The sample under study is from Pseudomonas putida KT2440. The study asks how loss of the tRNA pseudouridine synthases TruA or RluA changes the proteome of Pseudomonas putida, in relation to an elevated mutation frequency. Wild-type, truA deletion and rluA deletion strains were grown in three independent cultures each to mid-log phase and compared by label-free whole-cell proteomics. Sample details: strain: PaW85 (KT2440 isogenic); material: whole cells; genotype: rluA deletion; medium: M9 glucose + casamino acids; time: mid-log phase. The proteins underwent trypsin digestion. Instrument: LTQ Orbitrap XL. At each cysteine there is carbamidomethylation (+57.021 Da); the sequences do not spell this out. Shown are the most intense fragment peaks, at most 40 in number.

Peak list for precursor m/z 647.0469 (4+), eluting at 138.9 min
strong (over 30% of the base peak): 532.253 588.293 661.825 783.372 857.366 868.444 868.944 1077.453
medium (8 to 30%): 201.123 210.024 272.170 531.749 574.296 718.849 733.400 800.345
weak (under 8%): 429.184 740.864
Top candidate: RREFEEAGSIFWGYGGSSCHPR (confidence 0.90)
Molecular formula: C113H161N35O34S; Error: -3.1 ppm; Intensity explained: 66%; Bond coverage: 8 of 21; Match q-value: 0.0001; Protein match: Uncharacterized protein (PP_5737, A0A140FWU0); Position in protein: 32-53; Species: Pseudomonas putida; Measured neutral mass: 2584.158 Da
Annotated peaks: {"272.170": "y(2)", "800.345": "y(7)", "857.366": "y(8)", "429.184": "y(8)^2+", "1077.453": "y(10)", "531.749": "b(9)^2+", "588.293": "b(10)^2+", "661.825": "b(11)^2+", "783.372": "b(13)^2+", "201.123": "internal-SI"}